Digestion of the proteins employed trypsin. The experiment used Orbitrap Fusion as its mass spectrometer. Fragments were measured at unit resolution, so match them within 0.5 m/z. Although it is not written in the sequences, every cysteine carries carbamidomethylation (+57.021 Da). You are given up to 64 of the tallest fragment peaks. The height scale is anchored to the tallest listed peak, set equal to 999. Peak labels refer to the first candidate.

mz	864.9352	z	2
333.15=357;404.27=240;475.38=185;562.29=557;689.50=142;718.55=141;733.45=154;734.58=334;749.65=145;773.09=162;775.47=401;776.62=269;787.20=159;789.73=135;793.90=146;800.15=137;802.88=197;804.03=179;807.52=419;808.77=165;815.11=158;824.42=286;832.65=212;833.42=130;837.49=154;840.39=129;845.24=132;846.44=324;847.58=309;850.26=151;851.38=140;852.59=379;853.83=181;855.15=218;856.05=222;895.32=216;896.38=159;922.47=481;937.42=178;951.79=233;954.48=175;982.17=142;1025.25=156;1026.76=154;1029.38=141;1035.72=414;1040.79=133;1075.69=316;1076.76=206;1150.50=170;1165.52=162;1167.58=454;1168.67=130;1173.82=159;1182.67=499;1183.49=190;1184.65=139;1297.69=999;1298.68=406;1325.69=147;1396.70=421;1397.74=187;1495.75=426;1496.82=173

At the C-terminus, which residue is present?
K, that is, lysine.

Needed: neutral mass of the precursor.
1727.856 Da, which is the difference m/z − 1.00728 multiplied by 2.

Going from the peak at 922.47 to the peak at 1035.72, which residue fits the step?
With a residue mass of 113.08, leucine or isoleucine (L/I) matches the gap of 113.25.

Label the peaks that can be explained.
y4 404.27, y5 475.38, y6 562.29, y8 718.55, y9 775.47, y10 922.47, y11 1035.72, y12 1182.67, y13 1297.69, y14 1396.70, y15++ 734.58, b7 807.52, b8 954.48, b11 1167.58, b13 1325.69, b15 1495.75, b8-NH3 937.42, b11-NH3 1150.50, b3 or y3 333.15, p-H2O++ 856.05, b11 isotope 1168.67, y12 isotope 1183.49, y13 isotope 1298.68, y14 isotope 1397.74, b15 isotope 1496.82

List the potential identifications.
  NFAVDFLM[Oxidation]GGVSAAVSK 0.99